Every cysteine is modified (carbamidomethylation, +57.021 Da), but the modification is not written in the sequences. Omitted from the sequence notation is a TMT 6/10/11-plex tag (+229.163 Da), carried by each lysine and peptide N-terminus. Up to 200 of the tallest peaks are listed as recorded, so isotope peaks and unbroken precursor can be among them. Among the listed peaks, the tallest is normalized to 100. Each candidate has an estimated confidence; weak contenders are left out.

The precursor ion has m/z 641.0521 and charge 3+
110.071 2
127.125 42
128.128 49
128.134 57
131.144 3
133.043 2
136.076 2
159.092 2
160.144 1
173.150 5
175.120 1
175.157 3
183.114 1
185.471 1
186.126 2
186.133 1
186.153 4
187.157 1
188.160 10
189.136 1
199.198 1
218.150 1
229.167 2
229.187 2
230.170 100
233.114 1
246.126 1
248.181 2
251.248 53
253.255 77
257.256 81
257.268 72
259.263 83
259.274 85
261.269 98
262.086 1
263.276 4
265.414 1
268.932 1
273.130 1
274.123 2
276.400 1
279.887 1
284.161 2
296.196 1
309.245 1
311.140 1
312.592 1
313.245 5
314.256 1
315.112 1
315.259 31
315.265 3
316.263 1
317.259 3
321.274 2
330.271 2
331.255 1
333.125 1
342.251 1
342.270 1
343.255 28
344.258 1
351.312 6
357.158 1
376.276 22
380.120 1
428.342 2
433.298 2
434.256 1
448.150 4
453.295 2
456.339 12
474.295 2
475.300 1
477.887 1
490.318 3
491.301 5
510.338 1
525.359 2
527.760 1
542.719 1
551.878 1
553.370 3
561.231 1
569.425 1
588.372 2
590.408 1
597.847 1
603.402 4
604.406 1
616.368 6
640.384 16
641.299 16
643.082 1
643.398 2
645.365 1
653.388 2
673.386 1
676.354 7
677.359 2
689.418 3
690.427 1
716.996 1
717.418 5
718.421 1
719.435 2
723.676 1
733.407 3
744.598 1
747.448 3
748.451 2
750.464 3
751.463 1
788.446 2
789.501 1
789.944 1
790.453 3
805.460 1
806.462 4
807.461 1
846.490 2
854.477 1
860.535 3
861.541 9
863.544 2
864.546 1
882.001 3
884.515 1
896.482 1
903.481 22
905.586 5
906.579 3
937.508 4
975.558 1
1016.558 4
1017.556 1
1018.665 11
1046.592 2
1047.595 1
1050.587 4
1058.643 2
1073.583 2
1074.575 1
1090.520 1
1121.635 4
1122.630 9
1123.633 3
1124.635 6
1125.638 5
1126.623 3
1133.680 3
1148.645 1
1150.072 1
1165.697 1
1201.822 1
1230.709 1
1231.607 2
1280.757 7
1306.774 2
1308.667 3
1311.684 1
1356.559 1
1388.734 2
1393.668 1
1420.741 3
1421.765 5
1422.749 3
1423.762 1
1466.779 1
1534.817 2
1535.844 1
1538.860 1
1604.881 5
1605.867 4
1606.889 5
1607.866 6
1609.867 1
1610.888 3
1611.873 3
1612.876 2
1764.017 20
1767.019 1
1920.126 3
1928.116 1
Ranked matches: {"ILCTADIGKDK": 0.99}
Modifications: only the fixed ones
Chemical formula: C76[13C]12H152N17[15N]3O24S
Bond coverage: 10 of 10
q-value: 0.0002
Protein: Insulin-like growth factor 2 receptor (MGAL_10B031949, A0A8B6CYI6)
Position in protein: 1650-1660
Measured neutral mass: 1920.134 Da
Residues whose order the peaks leave open: none
Peak identities:
- cleaved tag, 230.170
- reporter ion, 128.134
- reporter ion, 128.128
- reporter ion, 127.125
- a1+, 315.259
- b1+, 343.255
- b6+, 903.481
- y1+, 376.276
- b2+, 456.339
- y5+, 1018.665
- b3+, 616.368
- y2+, 491.301
- b4+, 717.418
- y4+, 905.586
- b7+, 1016.558
- y6+, 1133.680
- reporter ion, 131.144
- a4+, 689.418
- y9++, 733.407
- a3+, 588.372
- y4++, 453.295
- a2+, 428.342
- b5+, 788.446
- b8+, 1073.583
- imm C(cam), 133.043
- y8++, 653.388
- y10++, 789.944
- a4+ 13C, 690.427
- a1+ 13C, 316.263
- b1+ 13C, 344.258
- b4+ 13C, 718.421
- b7+ 13C, 1017.556

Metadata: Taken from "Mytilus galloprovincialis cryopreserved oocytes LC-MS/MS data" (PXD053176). The sample analysed here came from Mytilus galloprovincialis. Protein extraction, acetone precipitation, TCEP reduction, iodoacetamide alkylation, trypsin digestion, TMT10plex labelling, multiplexing and pre-fractionation into 8 fractions; LC-ESI-MS/MS on an LTQ Orbitrap Elite. Recorded for this sample: material: oocytes; multiplexed conditions: seawater control, DMSO 1.5 M, ethylene glycol 1.5 M, each cryoprotectant with flash freezing or monitored slow freezing; fraction: 6. Proteins were digested with trypsin. The instrument used was LTQ Orbitrap Elite.